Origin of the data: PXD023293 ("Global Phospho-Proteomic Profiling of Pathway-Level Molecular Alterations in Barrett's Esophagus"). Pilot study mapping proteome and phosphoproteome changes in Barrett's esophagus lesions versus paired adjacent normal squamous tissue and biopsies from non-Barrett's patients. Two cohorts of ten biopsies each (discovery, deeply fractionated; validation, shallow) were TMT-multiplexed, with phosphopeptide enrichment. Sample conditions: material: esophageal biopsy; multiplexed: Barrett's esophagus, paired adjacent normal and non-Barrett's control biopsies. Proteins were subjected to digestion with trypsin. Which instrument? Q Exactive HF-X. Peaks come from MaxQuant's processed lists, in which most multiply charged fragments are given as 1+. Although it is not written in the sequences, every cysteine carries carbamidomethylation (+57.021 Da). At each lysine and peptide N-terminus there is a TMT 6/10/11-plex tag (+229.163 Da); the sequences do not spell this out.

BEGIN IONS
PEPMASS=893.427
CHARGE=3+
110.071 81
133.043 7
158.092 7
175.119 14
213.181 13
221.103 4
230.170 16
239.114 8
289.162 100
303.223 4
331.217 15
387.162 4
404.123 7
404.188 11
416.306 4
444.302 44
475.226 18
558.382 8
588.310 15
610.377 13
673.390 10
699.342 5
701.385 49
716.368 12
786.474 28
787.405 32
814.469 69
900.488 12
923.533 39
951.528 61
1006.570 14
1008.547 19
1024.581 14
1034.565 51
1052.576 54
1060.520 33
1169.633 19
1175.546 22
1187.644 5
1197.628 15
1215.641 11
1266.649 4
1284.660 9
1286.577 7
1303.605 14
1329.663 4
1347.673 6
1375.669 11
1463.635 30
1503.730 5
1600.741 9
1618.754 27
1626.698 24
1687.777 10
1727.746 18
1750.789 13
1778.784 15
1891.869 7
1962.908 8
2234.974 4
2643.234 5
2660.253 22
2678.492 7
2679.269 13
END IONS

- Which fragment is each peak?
  immonium H: 110.071
immonium C(cam): 133.043
y1-NH3: 158.092
y1: 175.119
int. HT-H2O: 221.103
whole tag: 230.170
int. HT: 239.114
y3: 289.162
a1: 303.223
b1: 331.217
y4-NH3: 387.162
int. CQD: 404.123
y4: 404.188
a2: 416.306
b2: 444.302
y5: 475.226
y6: 588.310
a4: 673.390
y7-NH3: 699.342
b4: 701.385
y7: 716.368
a5: 786.474
y8: 787.405
b5: 814.469
y9: 900.488
a6: 923.533
b6: 951.528
a7: 1024.581
b7-H2O: 1034.565
b7: 1052.576
y10: 1060.520
y11: 1175.546
a8: 1187.644
b8-H2O: 1197.628
b8: 1215.641
y12-NH3: 1286.577
y12: 1303.605
a9: 1347.673
b9: 1375.669
y13: 1463.635
b10: 1503.730
b11-H2O: 1600.741
b11: 1618.754
y14: 1626.698
y15: 1727.746
a12: 1750.789
b12: 1778.784
b13: 1891.869
b14: 1962.908
y19: 2234.974

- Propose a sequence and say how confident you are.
  TLPCLHTYCQDCLAQLADGGR 0.99

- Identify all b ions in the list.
  b1, b2, b4, b5, b6, b7, b8, b9, b10, b11, b12, b13 and b14.

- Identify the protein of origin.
  E3 ubiquitin-protein ligase TRIM56 (TRIM56, Q9BRZ2), residues 33 to 53.

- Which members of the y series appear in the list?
  y1, y3, y4, y5, y6, y7, y8, y9, y10, y11, y12, y13, y14, y15 and y19.